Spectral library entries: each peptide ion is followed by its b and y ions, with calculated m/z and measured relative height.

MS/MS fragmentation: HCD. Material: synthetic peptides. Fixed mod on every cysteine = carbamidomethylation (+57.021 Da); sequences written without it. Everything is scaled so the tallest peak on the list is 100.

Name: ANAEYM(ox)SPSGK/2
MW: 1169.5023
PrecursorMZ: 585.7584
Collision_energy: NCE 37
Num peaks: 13
147.113 5 y1
186.087 84 b2
204.134 19 y2
257.124 24 b3
291.166 14 y3
386.167 4 b4
388.219 100 y4
393.179 6 y7 2+
475.251 55 y5
622.286 21 y6
785.350 30 y7
914.392 17 y8
985.430 16 y9

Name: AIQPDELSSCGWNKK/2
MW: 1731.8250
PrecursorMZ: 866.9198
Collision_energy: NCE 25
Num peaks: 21
147.113 5 y1
185.128 22 b2
275.208 2 y2
313.187 27 b3
389.251 3 y3
604.790 3 y10 2+
632.352 4 y5
654.309 2 b6
662.304 1 y11 2+
710.830 94 y12 2+
767.393 4 b7
774.859 25 y13 2+
792.382 4 y6
831.401 3 y14 2+
879.414 7 y7
966.446 17 y8
1079.530 8 y9
1208.573 7 y10
1323.600 5 y11
1420.653 100 y12
1548.711 2 y13

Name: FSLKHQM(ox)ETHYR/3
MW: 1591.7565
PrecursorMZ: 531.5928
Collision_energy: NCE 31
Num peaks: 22
175.119 20 y1
235.108 25 b2
238.124 5 y3 2+
288.648 10 y4 2+
338.182 14 y2
371.206 7 b6 2+
426.687 3 y6 2+
444.723 2 b7 2+
475.241 20 y3
490.716 10 y7 2+
559.246 76 y8 2+
576.289 24 y4
613.346 7 b5
623.293 42 y9 2+
679.835 61 y10 2+
705.331 24 y5
709.830 3 b11 2+
723.351 100 y11 2+
741.404 2 b6
852.367 8 y6
980.425 8 y7
1117.484 7 y8

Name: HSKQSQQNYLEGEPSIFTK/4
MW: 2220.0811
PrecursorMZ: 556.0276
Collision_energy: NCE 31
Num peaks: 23
147.113 23 y1
177.100 7 b3 2+
225.098 6 b2
248.160 8 y2
298.176 7 y5 2+
346.703 75 y6 2+
395.229 16 y3
412.704 5 b7 2+
469.726 42 b8 2+
481.252 4 b4
508.313 11 y4
551.257 65 b9 2+
595.345 24 y5
607.799 24 b10 2+
642.330 5 y11 2+
672.321 16 b11 2+
692.398 100 y6
696.342 9 b6
700.831 21 b12 2+
824.401 6 b7
878.462 18 y8
938.444 5 b8
1007.504 11 y9

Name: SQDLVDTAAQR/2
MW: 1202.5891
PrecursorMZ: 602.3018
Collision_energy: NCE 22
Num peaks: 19
175.119 5 y1
216.098 56 b2
303.178 7 y2
331.125 48 b3
374.215 15 y3
444.209 43 b4
494.757 8 y9 2+
543.277 31 b5
546.299 20 y5
558.786 3 y10 2+
658.304 7 b6
661.326 100 y6
759.352 3 b7
760.395 79 y7
830.389 3 b8
873.479 25 y8
901.426 2 b9
988.506 80 y9
1029.485 2 b10

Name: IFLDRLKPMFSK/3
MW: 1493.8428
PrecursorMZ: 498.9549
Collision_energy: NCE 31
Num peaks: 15
147.113 7 y1
234.145 9 y2
261.160 10 b2
305.157 6 y5 2+
381.213 8 y3
503.797 8 y8 2+
512.254 3 y4
561.310 7 y9 2+
609.307 21 y5
617.852 80 y10 2+
645.372 2 b5
691.387 100 y11 2+
737.401 1 y6
886.551 4 b7
1121.614 1 y9

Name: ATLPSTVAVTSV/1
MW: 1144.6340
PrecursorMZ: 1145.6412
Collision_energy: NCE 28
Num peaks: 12
205.118 4 y2
306.166 6 y3
383.229 4 b4
476.271 7 y5
571.309 16 b6
670.377 56 b7
741.414 53 b8
840.483 49 b9
860.472 100 y9
941.530 20 b10
973.556 13 y10
1028.562 9 b11

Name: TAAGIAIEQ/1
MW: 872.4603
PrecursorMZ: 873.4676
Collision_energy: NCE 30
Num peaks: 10
147.076 23 y1
173.092 13 b2
244.129 12 b3
276.119 31 y2
301.151 54 b4
389.203 8 y3
414.235 55 b5
460.240 17 y4
485.272 100 b6
598.356 18 b7